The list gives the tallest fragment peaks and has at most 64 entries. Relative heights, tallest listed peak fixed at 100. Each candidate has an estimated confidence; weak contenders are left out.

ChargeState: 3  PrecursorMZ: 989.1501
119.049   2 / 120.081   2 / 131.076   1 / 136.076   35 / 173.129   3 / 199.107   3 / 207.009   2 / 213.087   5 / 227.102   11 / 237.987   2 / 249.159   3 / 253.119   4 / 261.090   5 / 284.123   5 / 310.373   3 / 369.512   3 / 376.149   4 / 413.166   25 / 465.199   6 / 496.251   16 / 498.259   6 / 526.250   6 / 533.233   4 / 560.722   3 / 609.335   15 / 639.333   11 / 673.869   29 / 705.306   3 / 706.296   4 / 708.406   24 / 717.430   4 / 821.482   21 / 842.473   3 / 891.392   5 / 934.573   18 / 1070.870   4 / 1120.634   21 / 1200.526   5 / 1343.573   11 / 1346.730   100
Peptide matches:
- SLNFNM[+15.9949]SVSSMEYIPEGEILVITYGR - 90%
Modifications: oxidation on M6
Calculated mass: 2964.4249 Da
Bonds covered: 8 of 25
Organism: Homo sapiens
Neutral mass: 2964.428 Da
Stretches of unproven order: S1-E12, Y13-I14, P15-E16, G17-E18, T23-R26
Labelled peaks:
119.049   2 = ? / 120.081   2 = immonium F / 131.076   1 = ? / 136.076   35 = immonium Y / 173.129   3 = a2 / 199.107   3 = internal-PE-CO / 207.009   2 = ? / 213.087   5 = ? / 227.102   11 = internal-PE / 237.987   2 = ? / 249.159   3 = ? / 253.119   4 = ? / 261.090   5 = internal-ME / 284.123   5 = internal-PEG / 310.373   3 = ? / 369.512   3 = ? / 376.149   4 = ? / 413.166   25 = internal-PEGE / 465.199   6 = ? / 496.251   16 = y4 / 498.259   6 = ? / 526.250   6 = internal-PEGEI / 533.233   4 = ? / 560.722   3 = ? / 609.335   15 = y5 / 639.333   11 = internal-PEGEIL / 673.869   29 = y12^2 / 705.306   3 = b6-H2O / 706.296   4 = ? / 708.406   24 = y6 / 717.430   4 = ? / 821.482   21 = y7 / 842.473   3 = ? / 891.392   5 = b8-H2O / 934.573   18 = y8 / 1070.870   4 = ? / 1120.634   21 = y10 / 1200.526   5 = ? / 1343.573   11 = b12 / 1346.730   100 = y12

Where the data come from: The sample was obtained from Homo sapiens. Digestion: trypsin. Precursor fragmentation: HCD.